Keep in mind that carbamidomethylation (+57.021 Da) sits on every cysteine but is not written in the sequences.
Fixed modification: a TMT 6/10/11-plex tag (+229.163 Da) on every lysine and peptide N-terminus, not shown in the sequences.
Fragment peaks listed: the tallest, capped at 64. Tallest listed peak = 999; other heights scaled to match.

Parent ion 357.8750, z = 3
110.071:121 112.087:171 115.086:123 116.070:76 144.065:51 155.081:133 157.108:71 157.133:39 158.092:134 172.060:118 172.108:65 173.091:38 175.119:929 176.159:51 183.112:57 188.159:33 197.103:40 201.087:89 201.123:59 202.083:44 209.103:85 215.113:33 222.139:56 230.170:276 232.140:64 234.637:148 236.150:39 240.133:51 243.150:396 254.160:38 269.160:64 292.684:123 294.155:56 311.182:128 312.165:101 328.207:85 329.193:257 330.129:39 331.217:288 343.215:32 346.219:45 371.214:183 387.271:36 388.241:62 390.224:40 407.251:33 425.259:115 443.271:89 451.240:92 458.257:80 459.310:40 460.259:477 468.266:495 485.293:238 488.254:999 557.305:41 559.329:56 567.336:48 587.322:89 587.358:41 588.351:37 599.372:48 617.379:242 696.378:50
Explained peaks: 175.12 y1 +R, 331.22 y2 +R, 388.24 y3 +G, 485.29 y4 +P, 243.15 y4++, 292.68 y5++ +V, 488.25 b2 +EE, 587.32 b3 +V, 157.11 y1-H2O, 158.09 y1-NH3, 371.21 y3-NH3, 468.27 y4-NH3, 234.64 y4-NH3++, 567.34 y5-NH3, 696.38 y6-NH3, 460.26 a2, 559.33 a3, 155.08 internal-PG, 311.18 internal-PGR, 112.09 immonium R-NH3, 230.17 cleaved tag
Best candidate: EEVPGRR
Confidence in the match: high
Next best: nothing close
Modified residues: only the fixed ones; Elemental formula: C42[13C]4H79N14[15N]O14; Calculated monoisotopic mass: 1070.6035 Da; Mass error: -0.4 ppm; Matched intensity: 65%; Bond coverage: 5 of 6; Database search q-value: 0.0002; Precursor neutral mass: 1070.603 Da; Stretches of unproven order: E1-E2

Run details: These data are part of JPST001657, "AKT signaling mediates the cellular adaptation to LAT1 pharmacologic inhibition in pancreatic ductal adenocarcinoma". Species: Homo sapiens. The sample: strain: MIA PaCa-2; material: cells. The proteins had been digested by trypsin. Acquired on Q Exactive.